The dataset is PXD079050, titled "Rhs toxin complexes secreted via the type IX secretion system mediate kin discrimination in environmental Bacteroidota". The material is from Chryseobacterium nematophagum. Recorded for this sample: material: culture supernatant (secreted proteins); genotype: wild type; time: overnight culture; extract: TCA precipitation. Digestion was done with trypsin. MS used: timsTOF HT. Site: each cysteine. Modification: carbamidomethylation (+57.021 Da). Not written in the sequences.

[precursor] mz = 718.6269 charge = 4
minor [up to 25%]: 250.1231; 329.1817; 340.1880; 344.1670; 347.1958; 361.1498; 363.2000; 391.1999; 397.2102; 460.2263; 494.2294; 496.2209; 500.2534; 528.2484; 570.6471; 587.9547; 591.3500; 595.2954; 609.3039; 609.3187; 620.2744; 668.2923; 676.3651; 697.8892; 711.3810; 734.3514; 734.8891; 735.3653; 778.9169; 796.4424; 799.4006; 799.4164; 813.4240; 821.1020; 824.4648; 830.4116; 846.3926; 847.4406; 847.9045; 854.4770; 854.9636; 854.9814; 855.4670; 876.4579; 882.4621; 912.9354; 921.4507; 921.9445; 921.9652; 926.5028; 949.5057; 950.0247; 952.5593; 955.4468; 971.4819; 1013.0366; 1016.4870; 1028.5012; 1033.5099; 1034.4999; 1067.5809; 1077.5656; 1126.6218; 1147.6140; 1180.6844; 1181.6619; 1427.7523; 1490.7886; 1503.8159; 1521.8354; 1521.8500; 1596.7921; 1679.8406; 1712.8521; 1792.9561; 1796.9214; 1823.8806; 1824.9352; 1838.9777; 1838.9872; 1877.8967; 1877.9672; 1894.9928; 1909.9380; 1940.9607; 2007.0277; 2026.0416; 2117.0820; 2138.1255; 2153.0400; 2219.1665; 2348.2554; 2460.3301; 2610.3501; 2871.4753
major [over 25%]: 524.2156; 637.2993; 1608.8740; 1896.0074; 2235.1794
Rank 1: M(ox)VNYIPIEGMVSQNVLN(deam)KIHNIQ(deam)AK [85%]; or M(ox)VNYIPIEGMVSQNVLN(deam)KIHN(deam)IQAK [10%]
Same sequence; the site is what is uncertain.
Mods: oxidation on M1, deamidation on N17 and deamidation on Q23
Elemental formula: C126H207N33O39S2
Theoretical neutral mass: 2870.4670 Da
Precursor error: +4.0 ppm
Matched intensity: 57%
Bonds covered: 16 of 24
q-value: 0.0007
Residues whose order the peaks leave open: M1-N3, Q13-V15, H20-I22, Q23-K25
Interpreted peaks for the first candidate: y3-H2O+ (329.18) | int PIE (340.19) | y3+ (347.20) | b3+ (361.15) | int NYI (391.20) | int PIEG (397.21) | a4+ (496.22) | b4+ (524.22) | int PIEGM (528.25) | a5+ (609.30) | b5-NH3+ (620.27) | b5+ (637.30) | y6+ (711.38) | b6+ (734.35) | y7+ (824.46) | b7-NH3+ (830.41) | b7+ (847.44) | y15++ (854.48) | y15++ M+1 (854.98) | y8+ (952.56) | y18++ (1013.04) | b9-NH3+ (1016.49) | b9+ (1033.51) | y9+ (1067.58) | y10+ (1180.68) | y13+ (1521.84) | y14+ (1608.87) | y16+ (1838.98) | y17-H2O+ (1877.97) | y17+ (1896.01) | y18-H2O+ (2007.03) | y19+ (2138.13) | y20+ (2235.18) | y21+ (2348.26) | parent+ (2871.48)